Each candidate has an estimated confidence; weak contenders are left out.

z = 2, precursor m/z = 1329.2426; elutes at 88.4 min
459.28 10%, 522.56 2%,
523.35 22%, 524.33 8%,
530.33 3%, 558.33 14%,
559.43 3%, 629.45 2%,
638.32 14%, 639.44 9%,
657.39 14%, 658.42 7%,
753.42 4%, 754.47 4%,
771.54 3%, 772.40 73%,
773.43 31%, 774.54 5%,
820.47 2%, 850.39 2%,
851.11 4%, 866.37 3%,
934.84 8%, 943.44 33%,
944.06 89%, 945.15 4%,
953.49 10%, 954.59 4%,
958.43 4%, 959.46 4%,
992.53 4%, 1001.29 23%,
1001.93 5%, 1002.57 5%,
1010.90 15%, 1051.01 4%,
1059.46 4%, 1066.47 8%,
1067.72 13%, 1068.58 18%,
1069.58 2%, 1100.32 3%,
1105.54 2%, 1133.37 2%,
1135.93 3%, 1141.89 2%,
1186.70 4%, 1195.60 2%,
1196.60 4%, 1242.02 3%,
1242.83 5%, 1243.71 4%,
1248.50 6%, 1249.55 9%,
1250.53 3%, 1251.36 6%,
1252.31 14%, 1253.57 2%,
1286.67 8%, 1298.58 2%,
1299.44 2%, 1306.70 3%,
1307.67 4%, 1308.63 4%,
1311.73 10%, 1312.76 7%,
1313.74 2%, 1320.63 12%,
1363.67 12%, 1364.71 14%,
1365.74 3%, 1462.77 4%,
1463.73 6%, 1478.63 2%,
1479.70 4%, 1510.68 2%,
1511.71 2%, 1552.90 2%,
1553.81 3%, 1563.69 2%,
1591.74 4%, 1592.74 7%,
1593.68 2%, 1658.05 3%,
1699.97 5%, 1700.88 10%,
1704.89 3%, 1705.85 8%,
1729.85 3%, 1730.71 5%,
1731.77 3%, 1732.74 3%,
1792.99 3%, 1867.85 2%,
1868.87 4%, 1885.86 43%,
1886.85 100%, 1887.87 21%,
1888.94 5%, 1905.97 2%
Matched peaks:
m/z 523.35: y2 +FK(tmt)
m/z 638.32: y3 +D
m/z 753.42: y4 +D
m/z 866.37: y5 +L
m/z 953.49: y6 +S
m/z 1066.47: y7 +L
m/z 1195.60: y8 +E
m/z 1552.90: y9 +K(tmt)
m/z 1699.97: y10 +F
m/z 1885.86: y12 +GE
m/z 943.44: y12++
m/z 1001.29: y13++ +N(deam)
m/z 459.28: b3 +(tmt)-GTA
m/z 558.33: b4 +V
m/z 657.39: b5 +V
m/z 772.40: b6 +N(deam)
m/z 958.43: b8 +GE
m/z 1105.54: b9 +F
m/z 1462.77: b10 +K(tmt)
m/z 1591.74: b11 +E
m/z 1704.89: b12 +L
m/z 754.47: b6-H2O
m/z 530.33: a4
m/z 629.45: a5
m/z 524.33: y2 isotope
m/z 559.43: b4 isotope
m/z 658.42: b5 isotope
m/z 773.43: b6 isotope
m/z 954.59: y6 isotope
Shortlist: {"(tmt)-GTAVVN(deam)GEFK(tmt)ELSLDDFK(tmt)": "almost certain"}
Formula: C112[13C]12H196N23[15N]3O37
Mass error: +5.2 ppm
Backbone bonds with an ion: 13 of 17
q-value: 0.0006
Neutral mass: 2656.471 Da
Residues the ladder does not order: G1-A3, G7-E8, F17-K18

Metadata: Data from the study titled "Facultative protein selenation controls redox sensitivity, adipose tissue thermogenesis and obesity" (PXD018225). Organism of origin: Mus musculus. Digested with trypsin. Precursors were fragmented using CID; instrument: LTQ Orbitrap Velos. Expect fragment mass errors of up to 0.5 m/z.